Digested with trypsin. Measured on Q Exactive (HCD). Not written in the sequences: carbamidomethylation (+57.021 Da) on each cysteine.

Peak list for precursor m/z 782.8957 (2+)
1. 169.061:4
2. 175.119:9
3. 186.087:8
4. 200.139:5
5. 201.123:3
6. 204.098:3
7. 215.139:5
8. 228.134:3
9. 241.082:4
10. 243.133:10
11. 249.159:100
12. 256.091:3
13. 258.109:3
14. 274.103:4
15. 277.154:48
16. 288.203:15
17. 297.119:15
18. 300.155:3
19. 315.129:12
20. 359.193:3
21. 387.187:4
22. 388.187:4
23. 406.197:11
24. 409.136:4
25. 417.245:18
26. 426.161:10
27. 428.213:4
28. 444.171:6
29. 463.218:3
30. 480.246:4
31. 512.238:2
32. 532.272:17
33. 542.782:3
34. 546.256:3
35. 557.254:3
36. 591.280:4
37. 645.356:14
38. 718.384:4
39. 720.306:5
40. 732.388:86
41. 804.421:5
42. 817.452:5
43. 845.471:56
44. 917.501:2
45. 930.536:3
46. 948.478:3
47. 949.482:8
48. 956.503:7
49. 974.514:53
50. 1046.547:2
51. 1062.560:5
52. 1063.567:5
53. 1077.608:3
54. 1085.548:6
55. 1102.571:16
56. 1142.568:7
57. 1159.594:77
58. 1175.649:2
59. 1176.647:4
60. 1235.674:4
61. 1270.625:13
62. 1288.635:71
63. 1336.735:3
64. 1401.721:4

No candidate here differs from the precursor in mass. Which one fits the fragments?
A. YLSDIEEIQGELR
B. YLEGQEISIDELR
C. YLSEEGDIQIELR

Select B (YLEGQEISIDELR). How many b and y ions does each candidate match? 6 for A, 16 for B and 6 for C.

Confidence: 99%
Explained peaks: 249.159: a_2 | 732.388: y_6 | 1159.594: y_10 | 1288.635: y_11 | 845.471: y_7 | 974.514: y_8 | 277.154: b_2 | 417.245: y_3 | 532.272: y_4 | 1102.571: y_9 | 288.203: y_2 | 297.119: EGQ-18 internal | 645.356: y_5 | 1270.625: y_11-18 | 315.129: EGQ internal | 406.197: b_3 | 243.133: LE internal | 175.119: y_1 | 186.087: GQ internal | 1142.568: y_10-17 | 956.503: y_8-18 | 444.171: EGQE internal | 1085.548: y_9-17 | 215.139: LE-28 internal | 388.187: b_3-18 | 591.280: b_5 | 1401.721: y_12 | 428.213: LEGQ internal | 542.782: y_9-18^2 | 258.109: QE internal | 463.218: b_4 | 201.123: IS internal | 300.155: LEG internal